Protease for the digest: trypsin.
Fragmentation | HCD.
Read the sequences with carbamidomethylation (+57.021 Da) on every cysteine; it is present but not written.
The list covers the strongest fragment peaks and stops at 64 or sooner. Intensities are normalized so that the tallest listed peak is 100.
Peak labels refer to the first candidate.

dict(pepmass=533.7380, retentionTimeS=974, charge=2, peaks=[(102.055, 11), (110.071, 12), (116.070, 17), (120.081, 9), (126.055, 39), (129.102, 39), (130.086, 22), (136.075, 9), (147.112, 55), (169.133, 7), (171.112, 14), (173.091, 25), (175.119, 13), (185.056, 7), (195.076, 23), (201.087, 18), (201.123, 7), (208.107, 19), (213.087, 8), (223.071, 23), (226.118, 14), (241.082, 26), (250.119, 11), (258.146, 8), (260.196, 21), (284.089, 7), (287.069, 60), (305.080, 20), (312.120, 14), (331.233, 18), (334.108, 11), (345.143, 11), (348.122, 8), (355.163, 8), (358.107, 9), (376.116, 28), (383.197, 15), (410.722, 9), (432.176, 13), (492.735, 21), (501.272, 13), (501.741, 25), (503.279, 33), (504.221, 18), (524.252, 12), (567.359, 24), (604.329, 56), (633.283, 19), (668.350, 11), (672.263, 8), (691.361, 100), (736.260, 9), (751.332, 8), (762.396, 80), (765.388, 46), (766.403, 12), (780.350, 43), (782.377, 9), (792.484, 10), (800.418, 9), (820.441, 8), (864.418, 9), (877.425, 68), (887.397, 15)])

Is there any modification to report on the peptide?
Modified: yes (acetylation on the N-terminus and oxidation on M1).

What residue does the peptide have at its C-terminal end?
The residue is lysine (K).

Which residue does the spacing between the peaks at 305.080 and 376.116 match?
Gap: 71.036 | Match: alanine (A) | Residue mass: 71.037

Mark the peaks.
y1 = 147.112 | y2 = 260.196 | y3 = 331.233 | y5 = 503.279 | y6 = 604.329 | y7 = 691.361 | y8 = 762.396 | y9 = 877.425 | b2 = 305.080 | b3 = 376.116 | y1-H2O = 129.102 | y1-NH3 = 130.086 | b2-CH4SO = 241.082 | b2-H2O = 287.069 | b3-CH4SO = 312.120 | b3-H2O = 358.107 | a3 = 348.122 | prec-CH4SO++ = 501.741 | int. TGDA = 345.143

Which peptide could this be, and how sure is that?
1. [+42.0106]-M[+15.9949]DASTGDAIK (secure, 99%)

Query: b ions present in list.
b2 and b3.

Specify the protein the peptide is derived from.
Fermitin family homolog 2 (FERMT2, Q96AC1), residues 596 to 605.

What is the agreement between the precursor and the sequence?
The theoretical value, m/z 533.7397, yields a relative error of -3.2 ppm.

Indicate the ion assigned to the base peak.
m/z 691.361 corresponds to y7, i.e. the last 7 residues (STGDAIK), charge 1+.